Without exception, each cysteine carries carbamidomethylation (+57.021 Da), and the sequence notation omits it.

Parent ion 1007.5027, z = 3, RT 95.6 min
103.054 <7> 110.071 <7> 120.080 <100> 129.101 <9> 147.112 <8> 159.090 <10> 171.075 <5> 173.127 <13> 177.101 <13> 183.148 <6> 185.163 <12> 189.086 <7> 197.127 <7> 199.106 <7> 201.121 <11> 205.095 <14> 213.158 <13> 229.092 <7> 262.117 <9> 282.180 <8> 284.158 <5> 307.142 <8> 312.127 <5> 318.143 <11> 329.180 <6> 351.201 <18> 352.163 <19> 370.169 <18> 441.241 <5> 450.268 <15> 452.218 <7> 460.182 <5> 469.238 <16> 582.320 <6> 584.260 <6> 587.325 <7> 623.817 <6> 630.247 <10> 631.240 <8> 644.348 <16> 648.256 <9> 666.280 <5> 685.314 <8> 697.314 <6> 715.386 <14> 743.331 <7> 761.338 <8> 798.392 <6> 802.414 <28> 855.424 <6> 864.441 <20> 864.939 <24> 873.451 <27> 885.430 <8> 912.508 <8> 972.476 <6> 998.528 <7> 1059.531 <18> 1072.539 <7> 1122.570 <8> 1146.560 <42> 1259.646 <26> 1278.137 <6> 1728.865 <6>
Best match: STFNNTIVSITDPTGNVISWASAGHVGFK (prob. 99%)
Error: -5.8 ppm
Backbone bonds with an ion: 15 of 28
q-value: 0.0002
Species: Streptomyces coelicolor
Neutral mass: 3019.486 Da
Residues the ladder does not order: S1-T2, F3-V8, S9-I10, T11-D12, P13-V17, G27-F28
Peak annotations: {"110.071": "immonium H", "120.080": "immonium F", "129.101": "y1-H2O", "147.112": "y1", "159.090": "immonium W", "171.075": "b2-H2O", "173.127": "internal SI-CO", "177.101": "internal GF-CO", "185.163": "internal IV-CO", "189.086": "b2", "199.106": "internal PT", "201.121": "internal SI", "205.095": "internal GF", "213.158": "internal IV", "229.092": "internal NN", "262.117": "internal FN", "318.143": "b3-H2O", "329.180": "internal NTI", "351.201": "y3", "370.169": "internal PTGN", "450.268": "y4", "469.238": "internal PTGNV", "582.320": "internal PTGNVI", "587.325": "y5", "644.348": "y6", "648.256": "b6-NH3", "715.386": "y7", "761.338": "b7-NH3", "802.414": "y8", "864.441": "y17²⁺", "864.939": "y17²⁺ M+1", "873.451": "y9", "972.476": "y19²⁺", "1059.531": "y10", "1072.539": "y21²⁺", "1146.560": "y11", "1259.646": "y12"}

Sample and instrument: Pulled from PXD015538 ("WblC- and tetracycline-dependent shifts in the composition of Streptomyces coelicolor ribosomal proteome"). Biological source: Streptomyces coelicolor A3(2). Sample conditions: strain: A3(2); material: 70S ribosome fraction; genotype: wild type; treatment: untreated. Digested with trypsin. Instrument: Q Exactive; fragmentation: HCD.